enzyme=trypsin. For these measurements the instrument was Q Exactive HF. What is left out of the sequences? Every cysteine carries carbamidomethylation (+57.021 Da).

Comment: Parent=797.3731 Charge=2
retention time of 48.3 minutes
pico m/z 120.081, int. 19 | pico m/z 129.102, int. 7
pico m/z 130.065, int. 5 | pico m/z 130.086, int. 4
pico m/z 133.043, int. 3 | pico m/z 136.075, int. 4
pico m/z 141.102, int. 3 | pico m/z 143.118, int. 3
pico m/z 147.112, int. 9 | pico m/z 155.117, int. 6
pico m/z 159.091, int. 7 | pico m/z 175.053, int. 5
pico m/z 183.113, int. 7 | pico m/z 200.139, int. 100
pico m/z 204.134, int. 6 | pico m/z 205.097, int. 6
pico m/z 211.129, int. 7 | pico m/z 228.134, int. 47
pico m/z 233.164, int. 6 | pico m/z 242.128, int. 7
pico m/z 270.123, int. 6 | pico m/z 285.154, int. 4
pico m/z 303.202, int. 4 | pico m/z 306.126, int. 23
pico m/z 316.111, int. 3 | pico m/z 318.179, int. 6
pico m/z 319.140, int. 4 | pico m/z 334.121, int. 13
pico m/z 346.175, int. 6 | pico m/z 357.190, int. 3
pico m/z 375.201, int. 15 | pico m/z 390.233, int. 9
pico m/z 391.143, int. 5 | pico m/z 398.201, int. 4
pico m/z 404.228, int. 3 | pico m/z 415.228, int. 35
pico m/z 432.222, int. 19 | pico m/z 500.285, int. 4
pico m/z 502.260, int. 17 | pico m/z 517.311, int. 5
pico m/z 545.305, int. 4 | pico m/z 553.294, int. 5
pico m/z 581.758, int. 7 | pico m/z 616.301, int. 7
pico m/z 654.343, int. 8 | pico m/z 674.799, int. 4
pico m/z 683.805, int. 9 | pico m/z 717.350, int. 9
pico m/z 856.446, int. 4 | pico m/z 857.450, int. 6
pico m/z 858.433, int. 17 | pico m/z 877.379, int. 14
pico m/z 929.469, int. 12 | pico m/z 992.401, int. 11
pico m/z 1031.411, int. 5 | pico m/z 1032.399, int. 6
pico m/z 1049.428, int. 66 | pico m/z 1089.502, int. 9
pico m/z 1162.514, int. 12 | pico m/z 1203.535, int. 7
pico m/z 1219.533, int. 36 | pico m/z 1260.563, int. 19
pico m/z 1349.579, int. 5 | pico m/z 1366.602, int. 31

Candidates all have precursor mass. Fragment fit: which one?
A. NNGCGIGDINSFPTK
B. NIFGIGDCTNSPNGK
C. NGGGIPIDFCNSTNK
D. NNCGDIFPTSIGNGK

Candidate B: NIFGIGDCTNSPNGK.

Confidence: very strong, 99%
Ion assignments: 120.081 = immonium F; 129.102 = y1-H2O; 130.086 = y1-NH3; 133.043 = immonium C(cam); 147.112 = y1; 200.139 = a2; 204.134 = y2; 205.097 = FG internal; 228.134 = b2; 318.179 = y3; 357.190 = b3-H2O; 375.201 = b3; 398.201 = y4-NH3; 404.228 = a4; 415.228 = y4; 432.222 = b4; 502.260 = y5; 517.311 = a5; 545.305 = b5; 581.758 = y11++; 616.301 = y6; 674.799 = y13-H2O++; 683.805 = y13++; 717.350 = b7; 877.379 = b8; 992.401 = y9; 1031.411 = y10-H2O; 1032.399 = y10-NH3; 1049.428 = y10; 1162.514 = y11; 1219.533 = y12; 1349.579 = y13-NH3; 1366.602 = y13